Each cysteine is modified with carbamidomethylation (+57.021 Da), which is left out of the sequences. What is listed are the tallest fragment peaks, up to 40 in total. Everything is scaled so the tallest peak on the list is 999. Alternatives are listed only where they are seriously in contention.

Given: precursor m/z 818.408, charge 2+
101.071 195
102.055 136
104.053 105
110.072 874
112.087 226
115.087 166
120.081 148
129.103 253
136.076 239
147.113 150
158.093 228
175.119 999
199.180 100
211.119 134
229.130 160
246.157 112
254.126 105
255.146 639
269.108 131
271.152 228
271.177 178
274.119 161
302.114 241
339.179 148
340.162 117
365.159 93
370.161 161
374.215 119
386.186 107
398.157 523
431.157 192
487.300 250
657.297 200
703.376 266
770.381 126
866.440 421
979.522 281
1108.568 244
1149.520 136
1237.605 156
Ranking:
1. [Carbamyl]-ARQEELYSELQAR [almost certain, 99%]
Mods: carbamylation on the N-terminus | Formula: C68H110N22O25 | Intensity explained: 51% | Cleavages seen: 10 of 12 | Protein's organism: Homo sapiens | Precursor neutral mass: 1634.801 Da
Matched peaks: y(1)+ = 175.119 | y(2)+ = 246.157 | y(3)+ = 374.215 | y(4)+ = 487.300 | y(6)+ = 703.376 | y(7)+ = 866.440 | y(8)+ = 979.522 | y(9)+ = 1108.568 | y(10)+ = 1237.605 | b(2)+ = 271.152 | b(5)+ = 657.297 | b(6)+ = 770.381 | b(9)+ = 1149.520 | y(1)-NH3+ = 158.093 | y(2)-NH3+ = 229.130 | b(2)-NH3+ = 254.126 | imm Q = 101.071 | imm E = 102.055 | imm R-NH3 = 112.087 | imm Y = 136.076

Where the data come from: Source species: Homo sapiens. Digestion was done with trypsin. Precursors were fragmented using HCD.